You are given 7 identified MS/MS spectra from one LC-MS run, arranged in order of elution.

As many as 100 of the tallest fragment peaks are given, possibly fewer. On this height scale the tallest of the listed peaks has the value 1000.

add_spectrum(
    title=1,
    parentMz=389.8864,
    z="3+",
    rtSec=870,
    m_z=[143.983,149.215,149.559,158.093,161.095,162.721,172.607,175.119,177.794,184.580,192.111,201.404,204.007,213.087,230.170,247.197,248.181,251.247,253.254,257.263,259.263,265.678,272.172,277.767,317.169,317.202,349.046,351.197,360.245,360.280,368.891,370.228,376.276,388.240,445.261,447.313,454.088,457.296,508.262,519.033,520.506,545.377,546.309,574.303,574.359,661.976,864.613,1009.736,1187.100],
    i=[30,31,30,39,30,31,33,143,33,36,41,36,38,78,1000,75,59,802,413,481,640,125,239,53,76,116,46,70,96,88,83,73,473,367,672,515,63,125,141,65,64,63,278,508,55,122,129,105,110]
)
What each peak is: 376.276 = y1, 447.313 = y2, 317.202 = b1, 388.240 = b2, 445.261 = b3, 574.303 = b4, 370.228 = b2-H2O, 360.245 = a2, 546.309 = a4, 230.170 = tag ion
Proposed sequence: (tmt)-SAGEM(ox)AK(tmt) [very strong]
Cleavages seen: 6 of 6

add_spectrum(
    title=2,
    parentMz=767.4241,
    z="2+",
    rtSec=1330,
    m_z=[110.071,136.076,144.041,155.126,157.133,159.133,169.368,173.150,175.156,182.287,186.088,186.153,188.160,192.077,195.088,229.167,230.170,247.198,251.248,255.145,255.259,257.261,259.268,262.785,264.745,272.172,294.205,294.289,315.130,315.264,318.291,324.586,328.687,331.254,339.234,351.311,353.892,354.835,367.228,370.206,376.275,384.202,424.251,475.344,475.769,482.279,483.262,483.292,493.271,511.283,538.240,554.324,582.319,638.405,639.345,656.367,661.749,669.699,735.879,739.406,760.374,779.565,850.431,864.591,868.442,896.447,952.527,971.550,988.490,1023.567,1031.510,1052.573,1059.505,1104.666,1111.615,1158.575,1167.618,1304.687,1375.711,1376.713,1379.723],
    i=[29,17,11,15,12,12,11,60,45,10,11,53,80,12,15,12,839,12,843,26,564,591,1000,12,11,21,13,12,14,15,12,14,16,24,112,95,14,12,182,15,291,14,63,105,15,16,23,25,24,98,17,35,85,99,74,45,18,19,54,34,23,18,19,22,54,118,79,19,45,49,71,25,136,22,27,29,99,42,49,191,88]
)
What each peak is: 376.275 = y1, 475.344 = y2, 638.405 = y3, 952.527 = y6, 1023.567 = y7, 1167.618 = y9, 367.228 = b1, 424.251 = b2, 511.283 = b3, 582.319 = b4, 639.345 = b5, 384.202 = b6²⁺, 896.447 = b7, 1059.505 = b8, 1158.575 = b9, 493.271 = b3-H2O, 339.234 = a1, 483.292 = a3, 554.324 = a4, 868.442 = a7, 1031.510 = a8, 315.130 = GQE internal, 110.071 = H immonium, 136.076 = Y immonium, 230.170 = tag ion
Proposed sequence: (tmt)-HGSAGQEYVK(tmt) [very strong]
Cleavages seen: 9 of 9

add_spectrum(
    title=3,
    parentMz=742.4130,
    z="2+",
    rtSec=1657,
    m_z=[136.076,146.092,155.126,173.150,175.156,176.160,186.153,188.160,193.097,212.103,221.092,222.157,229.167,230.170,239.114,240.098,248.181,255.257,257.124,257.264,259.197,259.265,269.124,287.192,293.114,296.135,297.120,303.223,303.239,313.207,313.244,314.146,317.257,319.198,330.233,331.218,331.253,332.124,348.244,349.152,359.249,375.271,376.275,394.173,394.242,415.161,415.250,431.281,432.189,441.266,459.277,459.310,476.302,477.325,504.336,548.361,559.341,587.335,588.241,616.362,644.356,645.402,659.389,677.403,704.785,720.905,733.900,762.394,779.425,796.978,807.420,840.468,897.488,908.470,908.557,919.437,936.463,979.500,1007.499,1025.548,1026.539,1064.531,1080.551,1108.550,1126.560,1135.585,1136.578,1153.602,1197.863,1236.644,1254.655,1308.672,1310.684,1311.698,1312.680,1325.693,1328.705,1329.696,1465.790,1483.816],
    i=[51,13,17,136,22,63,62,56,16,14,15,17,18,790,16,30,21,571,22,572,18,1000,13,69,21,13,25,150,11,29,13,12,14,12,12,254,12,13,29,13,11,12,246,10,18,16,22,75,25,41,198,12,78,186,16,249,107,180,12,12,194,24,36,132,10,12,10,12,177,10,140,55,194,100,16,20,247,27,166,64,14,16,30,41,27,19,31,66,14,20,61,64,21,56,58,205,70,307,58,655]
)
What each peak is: 376.275 = y1, 477.325 = y2, 548.361 = y3, 677.403 = y4, 840.468 = y5, 897.488 = y6, 1025.548 = y7, 1153.602 = y8, 331.218 = b1, 459.277 = b2, 587.335 = b3, 644.356 = b4, 807.420 = b5, 936.463 = b6, 1007.499 = b7, 1108.550 = b8, 359.249 = y1-NH3, 459.310 = y2-H2O, 659.389 = y4-H2O, 1135.585 = y8-H2O, 1136.578 = y8-NH3, 441.266 = b2-H2O, 919.437 = b6-NH3, 303.223 = a1, 431.281 = a2, 559.341 = a3, 616.362 = a4, 779.425 = a5, 908.470 = a6, 979.500 = a7, 1080.551 = a8, 733.900 = precursor-NH3²⁺, 1483.816 = precursor, 314.146 = QQG internal, 349.152 = QGY internal, 136.076 = Y immonium, 230.170 = tag ion
Proposed sequence: (tmt)-TQQGYEATK(tmt) [very strong]
Cleavages seen: 8 of 8; Organism: Pisum sativum

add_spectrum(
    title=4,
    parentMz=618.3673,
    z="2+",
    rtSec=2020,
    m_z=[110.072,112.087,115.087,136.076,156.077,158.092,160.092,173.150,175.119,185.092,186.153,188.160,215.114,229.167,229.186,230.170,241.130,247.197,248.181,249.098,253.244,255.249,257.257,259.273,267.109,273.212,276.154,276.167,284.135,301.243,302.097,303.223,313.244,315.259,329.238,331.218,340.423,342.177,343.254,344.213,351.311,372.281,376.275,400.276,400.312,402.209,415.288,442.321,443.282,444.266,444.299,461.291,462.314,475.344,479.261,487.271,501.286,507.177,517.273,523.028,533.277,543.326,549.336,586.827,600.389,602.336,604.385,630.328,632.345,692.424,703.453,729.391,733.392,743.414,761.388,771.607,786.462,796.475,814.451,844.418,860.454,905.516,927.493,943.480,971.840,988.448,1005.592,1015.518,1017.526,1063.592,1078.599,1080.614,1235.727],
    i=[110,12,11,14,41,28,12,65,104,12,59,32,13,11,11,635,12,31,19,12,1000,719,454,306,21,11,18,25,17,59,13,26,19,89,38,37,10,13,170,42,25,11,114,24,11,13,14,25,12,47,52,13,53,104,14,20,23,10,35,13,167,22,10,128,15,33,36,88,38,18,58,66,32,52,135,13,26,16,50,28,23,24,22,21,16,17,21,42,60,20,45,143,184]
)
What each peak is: 376.275 = y1, 475.344 = y2, 604.385 = y3, 703.453 = y4, 905.516 = y6, 331.218 = b1, 533.277 = b3, 632.345 = b4, 761.388 = b5, 860.454 = b6, 303.223 = a1, 733.392 = a5, 1235.727 = precursor, 230.170 = tag ion
Proposed sequence: (tmt)-TSDVEVK(tmt) [strong]
Cleavages seen: 5 of 6; Organism: Pisum sativum

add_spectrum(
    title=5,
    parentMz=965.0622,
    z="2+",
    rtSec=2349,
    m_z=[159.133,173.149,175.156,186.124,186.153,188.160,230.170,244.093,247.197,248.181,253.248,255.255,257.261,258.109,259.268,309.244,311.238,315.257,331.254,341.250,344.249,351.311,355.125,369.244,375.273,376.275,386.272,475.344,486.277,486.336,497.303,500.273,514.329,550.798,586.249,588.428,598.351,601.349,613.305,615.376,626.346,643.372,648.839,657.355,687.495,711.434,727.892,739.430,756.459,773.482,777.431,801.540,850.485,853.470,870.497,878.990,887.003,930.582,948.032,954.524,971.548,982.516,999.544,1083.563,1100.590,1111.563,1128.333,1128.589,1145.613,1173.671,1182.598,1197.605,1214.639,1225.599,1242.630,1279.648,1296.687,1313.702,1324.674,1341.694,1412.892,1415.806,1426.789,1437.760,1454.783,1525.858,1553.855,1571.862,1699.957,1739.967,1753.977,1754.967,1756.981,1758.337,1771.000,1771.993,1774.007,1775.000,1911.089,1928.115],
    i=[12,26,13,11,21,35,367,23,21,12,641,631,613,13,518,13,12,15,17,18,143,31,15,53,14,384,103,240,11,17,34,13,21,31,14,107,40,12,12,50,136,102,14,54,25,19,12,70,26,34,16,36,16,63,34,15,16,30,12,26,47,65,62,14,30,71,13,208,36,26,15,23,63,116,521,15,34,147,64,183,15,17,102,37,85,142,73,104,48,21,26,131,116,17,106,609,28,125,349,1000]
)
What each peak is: 376.275 = y1, 475.344 = y2, 588.428 = y3, 687.495 = y4, 801.540 = y5, 930.582 = y6, 1173.671 = y8, 1415.806 = y10, 386.272 = b1, 514.329 = b2, 643.372 = b3, 756.459 = b4, 870.497 = b5, 999.544 = b6, 500.273 = b6²⁺, 1128.589 = b7, 1242.630 = b8, 1341.694 = b9, 1454.783 = b10, 727.892 = b10²⁺, 1553.855 = b11, 777.431 = b11²⁺, 1525.858 = y11-H2O, 497.303 = b2-NH3, 626.346 = b3-NH3, 739.430 = b4-NH3, 853.470 = b5-NH3, 982.516 = b6-NH3, 1111.563 = b7-NH3, 1225.599 = b8-NH3, 613.305 = b8-NH3²⁺, 1324.674 = b9-NH3, 1437.760 = b10-NH3, 486.336 = a2, 615.376 = a3, 971.548 = a6, 1100.590 = a7, 1214.639 = a8, 1313.702 = a9, 1426.789 = a10, 230.170 = tag ion
Proposed sequence: (tmt)-RQEINEENVIVK(tmt) [very strong]
Cleavages seen: 11 of 11

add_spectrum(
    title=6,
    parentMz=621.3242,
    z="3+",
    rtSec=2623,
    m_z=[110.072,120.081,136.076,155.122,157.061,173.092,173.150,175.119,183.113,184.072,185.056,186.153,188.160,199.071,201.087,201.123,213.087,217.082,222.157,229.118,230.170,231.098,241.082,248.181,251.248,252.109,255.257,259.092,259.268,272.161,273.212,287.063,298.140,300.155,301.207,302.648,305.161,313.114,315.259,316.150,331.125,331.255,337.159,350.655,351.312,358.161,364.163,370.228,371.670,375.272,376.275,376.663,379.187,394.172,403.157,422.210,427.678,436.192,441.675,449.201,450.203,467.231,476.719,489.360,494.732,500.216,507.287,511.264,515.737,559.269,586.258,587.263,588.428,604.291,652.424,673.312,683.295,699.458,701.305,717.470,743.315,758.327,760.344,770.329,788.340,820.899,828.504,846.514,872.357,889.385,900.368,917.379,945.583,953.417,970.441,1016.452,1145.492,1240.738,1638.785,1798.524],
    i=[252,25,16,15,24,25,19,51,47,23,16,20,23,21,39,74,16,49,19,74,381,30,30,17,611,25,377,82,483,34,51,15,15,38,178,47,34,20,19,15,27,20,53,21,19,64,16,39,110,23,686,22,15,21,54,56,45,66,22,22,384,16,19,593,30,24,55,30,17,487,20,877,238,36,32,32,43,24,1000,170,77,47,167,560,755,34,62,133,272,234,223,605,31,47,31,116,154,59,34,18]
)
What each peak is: 376.275 = y1, 489.360 = y2, 588.428 = y3, 717.470 = y4, 846.514 = y5, 945.583 = y6, 301.207 = b1, 450.203 = b2, 587.263 = b3, 701.305 = b4, 788.340 = b5, 917.379 = b6, 1016.452 = b7, 1145.492 = b8, 699.458 = y4-H2O, 828.504 = y5-H2O, 683.295 = b4-H2O, 770.329 = b5-H2O, 500.216 = b7-NH3²⁺, 273.212 = a1, 422.210 = a2, 559.269 = a3, 673.312 = a4, 760.344 = a5, 889.385 = a6, 199.071 = SE-H2O internal, 201.123 = EV-CO internal, 217.082 = SE internal, 229.118 = EV internal, 231.098 = EE-CO internal, 241.082 = EE-H2O internal, 252.109 = HN internal, 259.092 = EE internal, 287.063 = C[+45.9877]H internal, 298.140 = SEV-H2O internal, 313.114 = NSE-H2O internal, 316.150 = SEV internal, 331.125 = NSE internal, 358.161 = EVE internal, 110.072 = H immonium, 230.170 = tag ion
Proposed sequence: [+229.1629]-AC[+45.9877]HNSEVEEVIK[+229.1629] [strong]

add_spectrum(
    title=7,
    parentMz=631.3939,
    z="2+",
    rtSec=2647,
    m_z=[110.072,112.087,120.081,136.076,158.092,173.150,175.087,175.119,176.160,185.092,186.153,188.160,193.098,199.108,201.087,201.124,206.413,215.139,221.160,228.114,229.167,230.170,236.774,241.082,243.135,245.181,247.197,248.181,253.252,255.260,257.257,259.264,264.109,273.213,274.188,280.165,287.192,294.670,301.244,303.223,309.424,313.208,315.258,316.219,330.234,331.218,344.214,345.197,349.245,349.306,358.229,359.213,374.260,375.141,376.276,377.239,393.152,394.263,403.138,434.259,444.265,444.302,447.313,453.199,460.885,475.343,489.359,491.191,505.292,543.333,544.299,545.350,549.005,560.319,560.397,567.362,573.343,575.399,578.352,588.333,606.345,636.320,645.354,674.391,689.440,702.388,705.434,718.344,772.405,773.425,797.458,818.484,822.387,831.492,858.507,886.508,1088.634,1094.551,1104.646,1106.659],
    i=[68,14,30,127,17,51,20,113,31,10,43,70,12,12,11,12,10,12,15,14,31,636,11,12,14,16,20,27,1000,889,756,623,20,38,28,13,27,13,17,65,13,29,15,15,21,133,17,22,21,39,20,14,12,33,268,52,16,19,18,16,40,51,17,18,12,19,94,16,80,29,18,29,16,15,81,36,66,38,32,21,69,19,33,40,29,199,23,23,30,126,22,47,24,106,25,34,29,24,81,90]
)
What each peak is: 376.276 = y1, 489.359 = y2, 560.397 = y3, 689.440 = y4, 818.484 = y5, 331.218 = b1, 444.302 = b2, 573.343 = b3, 702.388 = b4, 773.425 = b5, 886.508 = b6, 303.223 = a1, 545.350 = a3, 674.391 = a4, 230.170 = tag ion
Proposed sequence: (tmt)-TIEEAIK(tmt) [very strong]
Cleavages seen: 6 of 6

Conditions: The sample was sourced from Lathyrus oleraceus subsp. oleraceus. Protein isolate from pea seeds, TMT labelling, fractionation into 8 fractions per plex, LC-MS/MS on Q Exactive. Experimental condition: material: seed protein isolate. Protein digestion was performed with trypsin. Acquisition was done on Q Exactive.